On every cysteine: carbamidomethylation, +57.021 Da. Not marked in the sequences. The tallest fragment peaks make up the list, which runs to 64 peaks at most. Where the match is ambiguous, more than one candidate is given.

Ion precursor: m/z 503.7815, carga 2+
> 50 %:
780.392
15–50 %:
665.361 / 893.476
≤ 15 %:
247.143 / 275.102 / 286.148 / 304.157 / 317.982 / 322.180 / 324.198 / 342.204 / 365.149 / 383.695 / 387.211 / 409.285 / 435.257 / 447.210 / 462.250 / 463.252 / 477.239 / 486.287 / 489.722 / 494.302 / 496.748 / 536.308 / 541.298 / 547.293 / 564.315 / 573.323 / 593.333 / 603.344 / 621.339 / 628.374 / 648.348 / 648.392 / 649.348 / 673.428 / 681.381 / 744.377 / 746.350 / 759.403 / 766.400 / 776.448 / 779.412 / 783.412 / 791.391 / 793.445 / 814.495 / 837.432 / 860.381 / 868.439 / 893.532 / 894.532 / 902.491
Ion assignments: [(780.392, "y6"), (665.361, "y5"), (893.476, "y7"), (564.315, "y4"), (304.157, "y2"), (324.198, "b3-H2O"), (342.204, "b3"), (286.148, "y2-H2O"), (477.239, "internal-LN(deam)TF"), (547.293, "y4-NH3")]
Top hit: LLN(deam)TFLER (confidence 99%)
Monoisotopic mass: 1005.5495 Da
Mass error: -1.0 ppm
Matched intensity: 58%
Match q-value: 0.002
Protein's organism: Homo sapiens
Residues the ladder does not order: F5-L6, E7-R8

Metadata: The analysed material came from Homo sapiens. Cleavage enzyme: trypsin. The instrument in this experiment was timsTOF Pro. Where isotope peaks gave a fragment's charge, it was converted to its singly charged m/z.